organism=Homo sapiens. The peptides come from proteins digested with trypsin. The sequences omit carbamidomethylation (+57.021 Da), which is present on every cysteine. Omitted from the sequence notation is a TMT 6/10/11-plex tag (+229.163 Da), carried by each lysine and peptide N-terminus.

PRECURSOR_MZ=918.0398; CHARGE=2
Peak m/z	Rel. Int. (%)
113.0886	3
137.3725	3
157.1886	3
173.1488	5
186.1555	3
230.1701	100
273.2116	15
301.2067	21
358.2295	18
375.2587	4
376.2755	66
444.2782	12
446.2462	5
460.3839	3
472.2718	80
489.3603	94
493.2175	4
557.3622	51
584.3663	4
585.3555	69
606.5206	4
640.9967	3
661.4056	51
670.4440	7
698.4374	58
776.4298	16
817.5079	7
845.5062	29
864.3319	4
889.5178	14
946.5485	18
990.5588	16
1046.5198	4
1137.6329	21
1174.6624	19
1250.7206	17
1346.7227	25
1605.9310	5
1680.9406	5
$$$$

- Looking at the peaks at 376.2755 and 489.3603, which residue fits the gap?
  Subtraction gives 113.0848, which matches the residue mass of leucine or isoleucine (L/I) (113.0841).

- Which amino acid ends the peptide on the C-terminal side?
  Lysine, symbol K.

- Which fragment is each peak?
  230.1701 tag ion; 273.2116 a1; 301.2067 b1; 358.2295 b2; 376.2755 y1; 444.2782 a3; 472.2718 b3; 489.3603 y2; 557.3622 a4; 585.3555 b4; 661.4056 y4; 670.4440 a5; 698.4374 b5; 776.4298 y5; 817.5079 a6; 845.5062 b6; 889.5178 y6; 946.5485 b7; 990.5588 y7; 1137.6329 y8; 1174.6624 b9; 1250.7206 y9; 1346.7227 b11

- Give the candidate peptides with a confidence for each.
  AGNILFTLDGDIK - 99%

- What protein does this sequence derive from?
  STE20-like serine/threonine-protein kinase (SLK, Q9H2G2), residues 158 to 170.

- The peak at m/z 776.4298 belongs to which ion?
  The peak at m/z 776.4298 is the ion y5, which here means the last 5 residues (DGDIK), charge 1+.

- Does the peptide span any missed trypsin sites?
  None present.

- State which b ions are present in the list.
  b1, b2, b3, b4, b5, b6, b7, b9 and b11.